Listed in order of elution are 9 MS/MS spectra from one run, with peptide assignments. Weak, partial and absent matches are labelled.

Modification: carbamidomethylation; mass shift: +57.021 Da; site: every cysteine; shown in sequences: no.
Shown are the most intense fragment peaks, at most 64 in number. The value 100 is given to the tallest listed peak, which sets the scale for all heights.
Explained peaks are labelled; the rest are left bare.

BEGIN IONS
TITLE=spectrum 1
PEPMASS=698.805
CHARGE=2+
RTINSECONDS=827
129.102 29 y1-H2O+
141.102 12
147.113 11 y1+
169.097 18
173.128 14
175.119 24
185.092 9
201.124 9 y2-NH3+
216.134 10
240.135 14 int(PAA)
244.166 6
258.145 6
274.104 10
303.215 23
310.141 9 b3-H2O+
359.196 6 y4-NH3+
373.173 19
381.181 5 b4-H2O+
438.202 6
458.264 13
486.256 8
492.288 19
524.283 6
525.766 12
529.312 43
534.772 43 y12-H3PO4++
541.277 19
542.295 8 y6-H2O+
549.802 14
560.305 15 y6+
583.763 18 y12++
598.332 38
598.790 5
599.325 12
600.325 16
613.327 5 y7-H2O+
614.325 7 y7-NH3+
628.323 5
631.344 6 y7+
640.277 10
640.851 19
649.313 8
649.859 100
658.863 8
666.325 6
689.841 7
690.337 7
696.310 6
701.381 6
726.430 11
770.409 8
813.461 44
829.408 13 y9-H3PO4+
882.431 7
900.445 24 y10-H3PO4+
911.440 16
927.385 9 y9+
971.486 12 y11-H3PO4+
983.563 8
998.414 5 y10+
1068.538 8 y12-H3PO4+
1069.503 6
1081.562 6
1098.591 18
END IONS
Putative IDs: {"ETPAAS[Phospho]EAPSSAAK": 0.98}
Matched intensity: 28% | Order not shown by the fragments: E1-T2, P3-A4, S6-E7, P9-A13

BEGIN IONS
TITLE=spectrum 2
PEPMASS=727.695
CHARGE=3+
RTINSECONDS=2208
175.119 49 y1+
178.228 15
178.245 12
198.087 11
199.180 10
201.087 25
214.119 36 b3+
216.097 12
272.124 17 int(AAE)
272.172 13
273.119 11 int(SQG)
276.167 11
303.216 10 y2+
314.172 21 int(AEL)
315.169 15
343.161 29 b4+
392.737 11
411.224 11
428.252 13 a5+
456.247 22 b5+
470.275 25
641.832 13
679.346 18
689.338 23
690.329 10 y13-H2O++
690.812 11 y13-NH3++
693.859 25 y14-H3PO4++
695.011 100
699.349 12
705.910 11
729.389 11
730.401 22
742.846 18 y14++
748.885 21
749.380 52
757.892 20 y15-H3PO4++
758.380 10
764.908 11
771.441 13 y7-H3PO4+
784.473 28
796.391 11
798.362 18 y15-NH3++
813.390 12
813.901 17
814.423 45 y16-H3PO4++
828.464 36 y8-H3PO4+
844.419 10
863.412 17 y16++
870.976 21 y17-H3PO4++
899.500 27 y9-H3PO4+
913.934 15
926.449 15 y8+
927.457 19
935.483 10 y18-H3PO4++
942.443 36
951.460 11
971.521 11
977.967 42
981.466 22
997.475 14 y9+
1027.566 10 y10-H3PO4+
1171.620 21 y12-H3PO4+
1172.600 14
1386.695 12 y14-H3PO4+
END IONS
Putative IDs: {"AAAELLQSQGSQAGGS[Phospho]QTLKR": 0.55, "AAAELLQSQGSQAGGSQT[Phospho]LKR": 0.45}

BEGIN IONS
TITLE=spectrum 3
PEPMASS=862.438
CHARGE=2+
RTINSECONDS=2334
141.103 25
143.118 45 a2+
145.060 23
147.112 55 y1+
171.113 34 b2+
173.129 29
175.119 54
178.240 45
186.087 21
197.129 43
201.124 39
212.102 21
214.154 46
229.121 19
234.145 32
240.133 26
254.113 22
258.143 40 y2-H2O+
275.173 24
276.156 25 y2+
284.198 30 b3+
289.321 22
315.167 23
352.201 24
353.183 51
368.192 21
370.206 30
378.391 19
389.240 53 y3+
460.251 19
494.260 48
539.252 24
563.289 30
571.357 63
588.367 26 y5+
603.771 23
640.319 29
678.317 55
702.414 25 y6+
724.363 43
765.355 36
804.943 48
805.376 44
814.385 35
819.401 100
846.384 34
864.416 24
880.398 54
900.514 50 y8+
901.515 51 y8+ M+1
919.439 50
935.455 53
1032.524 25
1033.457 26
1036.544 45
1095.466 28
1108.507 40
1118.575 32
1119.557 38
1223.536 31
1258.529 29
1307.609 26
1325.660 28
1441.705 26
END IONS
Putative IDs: {"GLLSGQTS[Phospho]PTNAKLEK": 0.60, "GLLS[Phospho]GQTSPTNAKLEK": 0.25, "GLLSGQT[Phospho]SPTNAKLEK": 0.10}

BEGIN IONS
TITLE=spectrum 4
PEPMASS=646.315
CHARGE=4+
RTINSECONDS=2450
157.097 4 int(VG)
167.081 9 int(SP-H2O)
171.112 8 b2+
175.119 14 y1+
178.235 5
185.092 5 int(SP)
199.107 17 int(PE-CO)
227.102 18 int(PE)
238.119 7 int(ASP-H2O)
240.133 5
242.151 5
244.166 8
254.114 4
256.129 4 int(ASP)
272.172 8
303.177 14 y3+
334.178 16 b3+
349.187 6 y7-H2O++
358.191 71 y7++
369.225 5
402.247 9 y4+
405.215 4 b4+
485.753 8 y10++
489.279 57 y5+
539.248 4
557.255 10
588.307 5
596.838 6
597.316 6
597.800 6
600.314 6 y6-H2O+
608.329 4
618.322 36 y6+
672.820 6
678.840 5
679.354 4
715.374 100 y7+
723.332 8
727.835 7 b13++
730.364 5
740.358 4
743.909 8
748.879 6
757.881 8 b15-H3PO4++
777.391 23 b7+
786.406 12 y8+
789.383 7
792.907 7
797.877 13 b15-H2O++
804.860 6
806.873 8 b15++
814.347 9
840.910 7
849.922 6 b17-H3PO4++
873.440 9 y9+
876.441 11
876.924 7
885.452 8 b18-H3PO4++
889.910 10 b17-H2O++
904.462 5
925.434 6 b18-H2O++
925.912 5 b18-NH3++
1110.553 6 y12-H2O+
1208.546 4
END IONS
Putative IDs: {"GIYASERPKS[Phospho]LGDASPSAPESVGAR": 0.70, "GIYASERPKSLGDAS[Phospho]PSAPESVGAR": 0.25}

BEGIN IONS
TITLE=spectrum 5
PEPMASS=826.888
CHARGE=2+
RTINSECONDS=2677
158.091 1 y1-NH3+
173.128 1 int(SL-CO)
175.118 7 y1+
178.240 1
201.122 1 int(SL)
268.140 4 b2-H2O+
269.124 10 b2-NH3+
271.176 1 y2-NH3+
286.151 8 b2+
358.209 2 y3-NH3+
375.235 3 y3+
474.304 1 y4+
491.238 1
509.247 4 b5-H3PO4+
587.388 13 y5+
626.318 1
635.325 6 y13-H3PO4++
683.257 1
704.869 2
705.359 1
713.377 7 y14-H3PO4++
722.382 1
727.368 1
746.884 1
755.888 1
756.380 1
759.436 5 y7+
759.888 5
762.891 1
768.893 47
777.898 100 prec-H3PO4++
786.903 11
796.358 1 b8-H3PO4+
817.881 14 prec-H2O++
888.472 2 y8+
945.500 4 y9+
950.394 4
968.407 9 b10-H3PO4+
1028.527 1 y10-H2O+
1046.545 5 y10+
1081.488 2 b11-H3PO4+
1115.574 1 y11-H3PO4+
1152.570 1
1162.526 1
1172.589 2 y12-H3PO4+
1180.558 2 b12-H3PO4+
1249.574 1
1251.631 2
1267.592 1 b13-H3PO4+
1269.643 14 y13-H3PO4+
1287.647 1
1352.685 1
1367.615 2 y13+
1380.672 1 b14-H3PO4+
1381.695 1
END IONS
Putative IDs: {"ERPGS[Phospho]TGEGDLVSLR": 0.95}
Matched intensity: 72% | Order not shown by the fragments: E1-R2, P3-S5, G9-D10, S13-L14

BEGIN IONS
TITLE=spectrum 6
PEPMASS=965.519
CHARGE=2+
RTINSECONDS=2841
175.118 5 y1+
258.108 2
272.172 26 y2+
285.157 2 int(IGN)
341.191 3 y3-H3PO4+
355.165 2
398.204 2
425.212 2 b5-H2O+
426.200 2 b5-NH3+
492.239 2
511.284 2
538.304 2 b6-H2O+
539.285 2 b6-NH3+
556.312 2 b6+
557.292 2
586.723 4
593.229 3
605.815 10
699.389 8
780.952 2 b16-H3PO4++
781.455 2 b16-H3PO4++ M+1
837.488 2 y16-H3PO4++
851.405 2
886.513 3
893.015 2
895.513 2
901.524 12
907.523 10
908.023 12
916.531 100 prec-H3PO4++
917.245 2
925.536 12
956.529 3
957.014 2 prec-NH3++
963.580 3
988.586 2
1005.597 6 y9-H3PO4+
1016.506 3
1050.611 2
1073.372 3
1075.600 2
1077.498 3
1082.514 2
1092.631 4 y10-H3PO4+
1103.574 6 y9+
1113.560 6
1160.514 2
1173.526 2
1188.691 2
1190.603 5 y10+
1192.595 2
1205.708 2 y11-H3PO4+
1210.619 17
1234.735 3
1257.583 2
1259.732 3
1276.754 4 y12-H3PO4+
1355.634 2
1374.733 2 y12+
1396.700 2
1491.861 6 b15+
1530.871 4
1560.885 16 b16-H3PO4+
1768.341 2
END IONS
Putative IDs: {"ASIGNIALSPSPVRKS[Phospho]PR": 0.85}
Matched intensity: 56% | Order not shown by the fragments: A1-I6, A7-L8, P10-K15

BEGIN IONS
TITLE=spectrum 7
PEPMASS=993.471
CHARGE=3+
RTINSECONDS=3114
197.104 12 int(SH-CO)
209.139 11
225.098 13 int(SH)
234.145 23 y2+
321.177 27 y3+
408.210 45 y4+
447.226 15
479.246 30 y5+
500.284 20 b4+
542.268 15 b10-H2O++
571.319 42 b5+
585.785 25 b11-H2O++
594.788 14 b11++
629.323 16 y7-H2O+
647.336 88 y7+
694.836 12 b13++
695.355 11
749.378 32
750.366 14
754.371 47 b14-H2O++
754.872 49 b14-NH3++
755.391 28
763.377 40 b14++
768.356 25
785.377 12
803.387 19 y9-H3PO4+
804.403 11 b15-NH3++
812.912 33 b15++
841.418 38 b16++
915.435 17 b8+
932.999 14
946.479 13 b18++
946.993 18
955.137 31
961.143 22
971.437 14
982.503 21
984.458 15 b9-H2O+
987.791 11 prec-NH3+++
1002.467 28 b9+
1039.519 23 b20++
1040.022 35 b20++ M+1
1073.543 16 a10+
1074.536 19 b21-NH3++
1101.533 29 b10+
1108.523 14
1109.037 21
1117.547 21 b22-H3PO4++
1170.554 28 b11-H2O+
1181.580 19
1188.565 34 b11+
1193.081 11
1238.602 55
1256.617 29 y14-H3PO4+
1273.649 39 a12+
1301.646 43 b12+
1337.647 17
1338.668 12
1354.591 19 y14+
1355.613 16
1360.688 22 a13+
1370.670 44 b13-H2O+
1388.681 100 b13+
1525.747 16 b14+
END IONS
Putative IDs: {"RLTEAPSCSVSISHVGPIADSS[Phospho]PAASSSK": 0.75, "RLTEAPSCSVSISHVGPIADS[Phospho]SPAASSSK": 0.25}

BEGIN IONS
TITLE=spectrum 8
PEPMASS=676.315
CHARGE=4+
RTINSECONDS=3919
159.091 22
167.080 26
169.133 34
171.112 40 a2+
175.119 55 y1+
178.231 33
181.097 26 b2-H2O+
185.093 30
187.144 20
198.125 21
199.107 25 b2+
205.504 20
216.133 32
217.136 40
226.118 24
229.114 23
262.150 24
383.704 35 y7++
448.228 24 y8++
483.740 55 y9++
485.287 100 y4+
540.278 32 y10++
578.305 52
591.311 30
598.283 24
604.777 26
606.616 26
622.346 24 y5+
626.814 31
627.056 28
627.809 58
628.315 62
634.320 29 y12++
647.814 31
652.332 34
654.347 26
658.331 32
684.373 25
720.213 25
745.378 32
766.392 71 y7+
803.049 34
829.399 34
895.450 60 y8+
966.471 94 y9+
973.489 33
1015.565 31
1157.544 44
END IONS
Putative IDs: {"TPS[Phospho]ELHNDNFSLSTIAEGSHPNVR": 0.30, "T[Phospho]PSELHNDNFSLSTIAEGSHPNVR": 0.30, "TPSELHNDNFS[Phospho]LSTIAEGSHPNVR": 0.30}

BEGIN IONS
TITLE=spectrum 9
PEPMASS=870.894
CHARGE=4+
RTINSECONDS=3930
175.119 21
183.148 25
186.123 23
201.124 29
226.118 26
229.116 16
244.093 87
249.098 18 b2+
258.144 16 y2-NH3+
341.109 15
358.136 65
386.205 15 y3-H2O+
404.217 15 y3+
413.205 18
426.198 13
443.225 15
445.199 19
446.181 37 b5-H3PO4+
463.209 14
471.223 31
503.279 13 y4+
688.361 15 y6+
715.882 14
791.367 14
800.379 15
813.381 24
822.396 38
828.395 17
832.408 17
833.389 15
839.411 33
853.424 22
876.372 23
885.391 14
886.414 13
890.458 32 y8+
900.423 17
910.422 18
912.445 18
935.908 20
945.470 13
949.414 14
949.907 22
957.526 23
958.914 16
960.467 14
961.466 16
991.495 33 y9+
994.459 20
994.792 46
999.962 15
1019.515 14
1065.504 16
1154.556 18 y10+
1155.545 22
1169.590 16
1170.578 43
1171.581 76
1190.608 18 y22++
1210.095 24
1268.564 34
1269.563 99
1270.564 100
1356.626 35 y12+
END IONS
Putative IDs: {"[Gln->pyro-Glu]-QHAGS[Phospho]PPTDM[Oxidation]RPAPTSGFPISDYTTTNAVEQK": 0.85}
Matched intensity: 16% | Order not shown by the fragments: Q1-H2, A3-M10, R11-I20, S21-D22, N27-A28, E30-K32

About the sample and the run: The sample was prepared from Mus musculus. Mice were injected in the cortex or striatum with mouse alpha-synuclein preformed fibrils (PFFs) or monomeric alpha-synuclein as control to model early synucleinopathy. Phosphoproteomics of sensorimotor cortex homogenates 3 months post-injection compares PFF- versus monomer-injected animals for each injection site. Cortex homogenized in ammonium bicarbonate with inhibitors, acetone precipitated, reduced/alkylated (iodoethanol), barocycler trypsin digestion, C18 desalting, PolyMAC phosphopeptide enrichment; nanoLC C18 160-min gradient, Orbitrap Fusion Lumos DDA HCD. Sample conditions: strain: C57; material: sensorimotor cortex homogenate; treatment: monomeric alpha-synuclein (control); time: 3 months post-injection; extract: phosphopeptide enrichment (PolyMAC). Proteolytic enzyme: trypsin. How were the spectra acquired? On Orbitrap Fusion Lumos, using HCD.